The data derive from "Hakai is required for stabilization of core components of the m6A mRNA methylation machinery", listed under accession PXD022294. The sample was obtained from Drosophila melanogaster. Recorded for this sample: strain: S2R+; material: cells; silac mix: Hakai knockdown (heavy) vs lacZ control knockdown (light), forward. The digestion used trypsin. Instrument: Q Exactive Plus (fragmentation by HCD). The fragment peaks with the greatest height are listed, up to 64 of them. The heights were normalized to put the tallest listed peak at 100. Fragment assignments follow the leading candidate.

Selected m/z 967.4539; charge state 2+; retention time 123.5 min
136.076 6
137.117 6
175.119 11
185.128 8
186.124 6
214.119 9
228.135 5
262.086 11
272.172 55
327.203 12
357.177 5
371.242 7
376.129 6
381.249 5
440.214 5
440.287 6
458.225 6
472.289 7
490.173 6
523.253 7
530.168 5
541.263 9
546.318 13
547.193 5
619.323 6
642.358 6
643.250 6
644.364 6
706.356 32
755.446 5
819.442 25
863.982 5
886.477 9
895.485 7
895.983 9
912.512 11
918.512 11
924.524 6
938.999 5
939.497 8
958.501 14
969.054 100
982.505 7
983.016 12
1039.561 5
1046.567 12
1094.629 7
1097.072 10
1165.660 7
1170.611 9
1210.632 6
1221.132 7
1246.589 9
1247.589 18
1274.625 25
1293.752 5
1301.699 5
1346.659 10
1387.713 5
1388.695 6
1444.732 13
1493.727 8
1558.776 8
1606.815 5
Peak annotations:
ion	m/z
y2+	272.172
y6+	706.356
y7+	819.442
y10+	1274.625
y12+	1444.732
y9+	1046.567
y8+	918.512
b2+	262.086
y1+	175.119
y13+	1558.776
y4+	472.289
y3+	371.242
b4+	490.173
y5+	619.323
y6-CH4SO+	642.358
y10-CH4SO+	1210.632
b6-NH3+	643.250
b3+	376.129
y7-CH4SO+	755.446
y11+	1387.713
b5+	547.193
b5-NH3+	530.168
ID: M(ox)NNNGLC(nem)QVISM(ox)TVPR, confident
Modifications: oxidation on M1, N-ethylmaleimide on C7 and oxidation on M12
Formula: C78H132N24O27S3
Precursor mass error: +4.0 ppm
Intensity explained: 39%
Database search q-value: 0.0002
Observed mass: 1932.893 Da